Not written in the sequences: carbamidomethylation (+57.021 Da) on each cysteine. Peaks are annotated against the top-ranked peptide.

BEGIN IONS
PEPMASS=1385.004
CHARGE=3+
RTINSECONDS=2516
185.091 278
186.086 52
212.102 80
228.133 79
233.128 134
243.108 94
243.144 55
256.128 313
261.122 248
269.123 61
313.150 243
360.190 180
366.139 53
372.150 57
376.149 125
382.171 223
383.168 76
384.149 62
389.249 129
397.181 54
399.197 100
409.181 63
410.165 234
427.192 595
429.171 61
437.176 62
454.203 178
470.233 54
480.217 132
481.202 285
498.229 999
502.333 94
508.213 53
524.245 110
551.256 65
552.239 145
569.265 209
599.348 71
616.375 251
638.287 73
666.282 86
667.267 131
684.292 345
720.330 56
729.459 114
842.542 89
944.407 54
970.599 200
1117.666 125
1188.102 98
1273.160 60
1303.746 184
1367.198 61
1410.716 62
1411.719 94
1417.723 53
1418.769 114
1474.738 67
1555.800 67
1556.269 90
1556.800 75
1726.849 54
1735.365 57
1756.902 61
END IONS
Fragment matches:
389.249 → y3
502.333 → y4
616.375 → y5
729.459 → y6
842.542 → y7
970.599 → y9
1117.666 → y10
1303.746 → y11
1418.769 → y12
1756.902 → y15
1735.365 → y31(2+)
185.091 → b2
256.128 → b3
313.150 → b4
427.192 → b5
498.229 → b6
569.265 → b7
684.292 → b8
944.407 → b10
599.348 → y5-NH3
1726.849 → y31-NH3(2+)
409.181 → b5-H2O
410.165 → b5-NH3
480.217 → b6-H2O
481.202 → b6-NH3
551.256 → b7-H2O
552.239 → b7-NH3
666.282 → b8-H2O
667.267 → b8-NH3
228.133 → a3
399.197 → a5
470.233 → a6
186.086 → int NA
233.128 → int PY-CO
243.108 → int AGN
243.144 → int NK
261.122 → int PY
360.190 → int PYV
372.150 → int NAAD
376.149 → int DPY
Likeliest peptide: (+26.02)-TGAGNAADPYVYNTTSGITQTSSINSHDWFGALINLNKK
Conf.: 75%
Competing matches: something unlisted - 25%
Precursor neutral mass: 4151.990 Da

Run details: The sample was obtained from Flavobacterium johnsoniae UW101. Recorded for this sample: strain: UW101; material: soluble fraction; extract: SDS-PAGE gel bands, trypsin digest. Digestion was done with trypsin. Instrument = Orbitrap Fusion Lumos.